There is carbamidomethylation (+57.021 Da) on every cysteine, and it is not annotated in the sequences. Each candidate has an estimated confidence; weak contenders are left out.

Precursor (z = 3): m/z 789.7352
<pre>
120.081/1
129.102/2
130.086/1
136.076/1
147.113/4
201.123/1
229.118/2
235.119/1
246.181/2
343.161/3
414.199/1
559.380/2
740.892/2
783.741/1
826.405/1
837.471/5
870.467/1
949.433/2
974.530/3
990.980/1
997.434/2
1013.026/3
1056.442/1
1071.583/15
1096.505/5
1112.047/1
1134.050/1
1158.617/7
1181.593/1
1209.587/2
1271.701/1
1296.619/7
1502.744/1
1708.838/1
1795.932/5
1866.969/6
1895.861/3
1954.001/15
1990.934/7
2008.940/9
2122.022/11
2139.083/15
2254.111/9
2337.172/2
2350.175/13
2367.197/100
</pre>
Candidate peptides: unassigned
Neutral mass: 2366.184 Da

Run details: The sample was taken from Homo sapiens. Enzyme used for proteolysis: trypsin. Data acquired on Orbitrap Fusion Lumos. Fragments with a clear isotope pattern were recalculated as singly charged ions.